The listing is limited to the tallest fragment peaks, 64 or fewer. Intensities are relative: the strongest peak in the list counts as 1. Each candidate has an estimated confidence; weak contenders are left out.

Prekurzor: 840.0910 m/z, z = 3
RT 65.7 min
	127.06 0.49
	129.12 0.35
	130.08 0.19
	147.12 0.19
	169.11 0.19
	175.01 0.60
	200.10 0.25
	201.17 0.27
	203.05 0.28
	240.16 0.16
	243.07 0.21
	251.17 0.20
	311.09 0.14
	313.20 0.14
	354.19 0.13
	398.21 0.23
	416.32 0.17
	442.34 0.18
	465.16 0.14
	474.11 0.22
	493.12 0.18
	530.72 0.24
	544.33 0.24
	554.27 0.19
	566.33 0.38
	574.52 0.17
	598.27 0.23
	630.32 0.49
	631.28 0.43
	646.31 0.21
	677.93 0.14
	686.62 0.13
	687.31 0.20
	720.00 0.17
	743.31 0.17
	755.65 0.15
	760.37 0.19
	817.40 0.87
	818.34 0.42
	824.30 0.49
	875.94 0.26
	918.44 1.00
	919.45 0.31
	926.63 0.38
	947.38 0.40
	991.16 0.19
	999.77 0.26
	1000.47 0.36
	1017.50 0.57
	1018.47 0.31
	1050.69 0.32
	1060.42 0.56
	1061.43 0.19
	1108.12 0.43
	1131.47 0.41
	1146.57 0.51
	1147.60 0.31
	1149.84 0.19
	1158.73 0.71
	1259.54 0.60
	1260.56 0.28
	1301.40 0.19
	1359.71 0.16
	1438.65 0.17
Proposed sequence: MQK(+42.01)MQEEIAQLEVTGESGAGLVK [about even, 55%] or other [about even, 45%]
Precursor neutral mass: 2517.251 Da
Peak annotations:
y10 918.44
y9 817.40
b10 1259.54
y11 1017.50
b8 1060.42
y12 1146.57
y13^2+ or b10^2+ 630.32
b9 1131.47
b7 947.38
b9^2+ 566.33
y1-H2O 129.12
y11 isotope 1018.47
y10 isotope 919.45
y12 isotope 1147.60
b10 isotope 1260.56
b8^2+ 530.72
y6 544.33
y4-H2O 398.21
b7^2+ 474.11
b2-NH3 243.07
b11^2+ 687.31
b8 isotope 1061.43
y1 147.12
y8 760.37
y8-NH3 743.31
y4 416.32
b11-H2O^2+ 677.93

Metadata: Enzyme used for proteolysis: trypsin. The spectra come from Orbitrap Fusion, and fragmentation was by HCD. Fragments were measured at unit resolution, so match them within 0.5 m/z.